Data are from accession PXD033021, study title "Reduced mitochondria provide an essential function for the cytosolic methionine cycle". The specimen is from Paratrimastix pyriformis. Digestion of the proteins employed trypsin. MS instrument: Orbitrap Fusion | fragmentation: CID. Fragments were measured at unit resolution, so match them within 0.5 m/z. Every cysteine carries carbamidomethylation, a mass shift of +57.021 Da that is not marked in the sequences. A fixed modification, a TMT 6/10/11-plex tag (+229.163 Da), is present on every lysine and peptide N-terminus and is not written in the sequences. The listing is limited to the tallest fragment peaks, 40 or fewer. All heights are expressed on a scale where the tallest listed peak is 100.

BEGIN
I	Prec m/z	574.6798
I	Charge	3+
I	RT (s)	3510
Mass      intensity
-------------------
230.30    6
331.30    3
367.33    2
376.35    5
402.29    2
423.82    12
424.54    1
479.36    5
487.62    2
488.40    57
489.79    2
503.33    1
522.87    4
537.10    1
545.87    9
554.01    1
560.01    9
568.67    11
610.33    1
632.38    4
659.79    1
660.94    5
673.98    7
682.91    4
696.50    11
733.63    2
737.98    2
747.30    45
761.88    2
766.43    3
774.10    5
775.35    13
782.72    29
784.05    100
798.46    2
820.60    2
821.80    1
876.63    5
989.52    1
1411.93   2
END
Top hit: TATEDEIKK (high, 99%)
Mass error: -0.2 ppm | Intensity explained: 49% | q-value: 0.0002 | Protein: DnaJ subfamily A member 2 (PAPYR_431, A0ABQ8UVP4) | Species: Paratrimastix pyriformis | Residues the ladder does not order: none
What each peak is:
488.40: y4++
747.30: b5
423.82: y3++
568.67: parent-H2O+++
696.50: y8++
545.87: y5++
673.98: b8++
376.35: y1
660.94: y7++
876.63: b6
479.36: y4-H2O++
632.38: b4
331.30: b1
367.33: y2++
402.29: b2
733.63: y2
503.33: b3
989.52: b7